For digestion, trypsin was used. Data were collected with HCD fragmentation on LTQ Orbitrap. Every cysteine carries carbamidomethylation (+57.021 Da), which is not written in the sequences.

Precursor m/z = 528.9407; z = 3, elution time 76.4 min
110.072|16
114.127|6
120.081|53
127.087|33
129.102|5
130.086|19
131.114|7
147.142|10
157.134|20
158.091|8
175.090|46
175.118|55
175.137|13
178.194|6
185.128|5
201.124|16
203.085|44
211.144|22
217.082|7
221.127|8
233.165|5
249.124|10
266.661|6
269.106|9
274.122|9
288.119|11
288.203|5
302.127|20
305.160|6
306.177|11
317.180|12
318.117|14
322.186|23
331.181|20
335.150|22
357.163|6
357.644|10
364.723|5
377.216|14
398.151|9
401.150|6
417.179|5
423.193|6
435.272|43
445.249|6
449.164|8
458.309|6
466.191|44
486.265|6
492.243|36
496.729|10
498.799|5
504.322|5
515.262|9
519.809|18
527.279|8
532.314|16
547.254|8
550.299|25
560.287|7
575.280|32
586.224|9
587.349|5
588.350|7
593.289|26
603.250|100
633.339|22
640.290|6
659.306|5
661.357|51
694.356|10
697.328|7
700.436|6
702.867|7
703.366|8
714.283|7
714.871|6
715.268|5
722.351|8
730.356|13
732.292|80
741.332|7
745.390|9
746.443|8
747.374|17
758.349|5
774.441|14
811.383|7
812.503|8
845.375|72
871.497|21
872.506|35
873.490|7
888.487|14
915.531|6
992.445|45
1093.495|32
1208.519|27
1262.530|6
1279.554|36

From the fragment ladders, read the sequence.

The precursor sits at m/z 528.9407 with charge 3+, so the neutral mass is 1583.800 Da.

y ions in order from the C-terminus, measured from water plus a proton (19.018):
y1 175.118: +156.100 = R
y2 322.186: +147.068 = F
y3 435.272: +113.086 = L/I
y4 550.299: +115.027 = D
y5 697.328: +147.029 = M(+15.99)
y6 811.383: +114.055 = N
Going from the last y ion to the whole peptide (MH+): 773.42 = an unassigned stretch

Stepping through the b ions from the N-terminus, beginning from a proton (1.007):
b ion 532.314: +531.307 = an unassigned stretch
b ion 661.357: +129.043 = E
b ion 774.441: +113.084 = L/I
b ion 888.487: +114.046 = N

Together the steps give [gap 531.307]ELNM(ox)DLFR, with each open stretch written as its mass. Each L may be isoleucine.

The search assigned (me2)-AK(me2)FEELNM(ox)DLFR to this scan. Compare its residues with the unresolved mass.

The gap of 531.307 is (me2)-AK(me2)FE, calculated 531.306.
The whole peptide comes to 1583.802 Da, against 1583.800 measured.

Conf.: strong
Matched peaks:
175.118 → y1
120.081 → Imm-F
661.357 → b5
435.272 → y3
550.299 → y4
322.186 → y2
633.339 → y5-CH4SO
331.181 → b5++
532.314 → b4
774.441 → b6
888.487 → b7
158.091 → y1-NH3
746.443 → a6
811.383 → y6
697.328 → y5
305.160 → y2-NH3
266.661 → b4++
504.322 → a4